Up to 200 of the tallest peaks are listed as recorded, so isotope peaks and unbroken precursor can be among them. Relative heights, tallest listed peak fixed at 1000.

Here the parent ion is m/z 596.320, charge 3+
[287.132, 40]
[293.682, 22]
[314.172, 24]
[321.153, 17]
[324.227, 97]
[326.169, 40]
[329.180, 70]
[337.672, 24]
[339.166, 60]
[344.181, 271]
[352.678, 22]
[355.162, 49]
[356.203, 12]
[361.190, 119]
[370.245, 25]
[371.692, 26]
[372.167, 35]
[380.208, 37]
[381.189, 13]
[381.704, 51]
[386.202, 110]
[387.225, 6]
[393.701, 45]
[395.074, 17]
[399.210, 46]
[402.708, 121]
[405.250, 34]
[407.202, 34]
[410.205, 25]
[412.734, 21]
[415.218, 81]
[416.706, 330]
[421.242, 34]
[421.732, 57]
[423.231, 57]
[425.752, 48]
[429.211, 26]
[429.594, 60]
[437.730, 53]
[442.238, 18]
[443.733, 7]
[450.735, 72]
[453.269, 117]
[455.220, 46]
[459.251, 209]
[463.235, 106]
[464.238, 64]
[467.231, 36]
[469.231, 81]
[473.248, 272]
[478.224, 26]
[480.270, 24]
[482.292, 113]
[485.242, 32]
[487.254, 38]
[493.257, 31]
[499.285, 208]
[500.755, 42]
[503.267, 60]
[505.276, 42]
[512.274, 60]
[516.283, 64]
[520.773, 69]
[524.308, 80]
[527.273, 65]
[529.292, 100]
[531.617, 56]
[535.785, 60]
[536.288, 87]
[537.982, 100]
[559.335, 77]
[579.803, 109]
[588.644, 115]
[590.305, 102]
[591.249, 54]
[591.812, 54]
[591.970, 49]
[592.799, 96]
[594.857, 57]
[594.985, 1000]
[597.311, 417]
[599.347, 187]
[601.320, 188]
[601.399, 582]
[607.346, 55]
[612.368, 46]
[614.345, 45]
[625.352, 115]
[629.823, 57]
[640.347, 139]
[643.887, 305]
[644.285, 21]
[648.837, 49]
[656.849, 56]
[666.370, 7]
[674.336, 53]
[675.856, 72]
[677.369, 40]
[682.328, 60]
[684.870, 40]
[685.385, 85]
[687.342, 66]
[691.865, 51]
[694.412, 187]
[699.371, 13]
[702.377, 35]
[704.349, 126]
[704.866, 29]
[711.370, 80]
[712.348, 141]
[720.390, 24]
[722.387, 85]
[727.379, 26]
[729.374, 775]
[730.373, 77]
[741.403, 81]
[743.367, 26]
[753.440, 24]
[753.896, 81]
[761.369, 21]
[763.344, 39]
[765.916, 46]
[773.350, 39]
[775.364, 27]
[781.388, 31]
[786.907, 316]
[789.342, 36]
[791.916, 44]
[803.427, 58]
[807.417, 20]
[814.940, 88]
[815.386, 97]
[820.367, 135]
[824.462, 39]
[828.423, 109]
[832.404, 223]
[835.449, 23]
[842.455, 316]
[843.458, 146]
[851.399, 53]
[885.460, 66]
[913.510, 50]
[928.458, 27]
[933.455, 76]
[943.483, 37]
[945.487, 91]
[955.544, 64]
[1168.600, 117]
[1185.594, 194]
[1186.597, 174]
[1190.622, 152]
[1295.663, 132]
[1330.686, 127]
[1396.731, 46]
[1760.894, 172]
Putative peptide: ASFQRNQLLQKEPDL
Confidence in the match: high
Modified residues: none | Share of listed intensity explained: 31% | Protein match: Secretogranin-2 (Cadr_000007419, A0A5N4E709) | Organism: Camelus dromedarius | Stretches of unproven order: A1-S2, K11-E12, P13-D14
Annotated peaks:
* 326.169 = y3-H2O
* 344.181 = y3
* 352.678 = b6++
* 370.245 = internal LQK
* 386.202 = internal QKE
* 399.210 = internal QRN
* 412.734 = y7-H2O++
* 416.706 = b7++
* 421.732 = y7++
* 455.220 = y4-H2O
* 473.248 = b8++
* 499.285 = internal LQKE
* 590.305 = b5
* 601.320 = y5
* 677.369 = y11++
* 704.349 = b6
* 711.370 = y6-H2O
* 712.348 = y6-NH3
* 722.387 = b12++
* 729.374 = y6
* 730.373 = y6 isotope
* 741.403 = y12++
* 814.940 = y13++
* 815.386 = b7-NH3
* 824.462 = y7-H2O
* 828.423 = b14++
* 832.404 = b7
* 842.455 = y7
* 843.458 = y7 isotope
* 928.458 = b8-NH3
* 945.487 = b8
* 955.544 = y8
* 1168.600 = b10-H2O

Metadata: This sample is of Camelus dromedarius origin. The sample: run type: fraction series; material: supraoptic nucleus; setting: winter; extract: aqueous 2,5-dihydroxybenzoic acid extract, C18 HPLC fraction. Which protease was used? None; the peptides were measured undigested. Spectrometer: impact HD.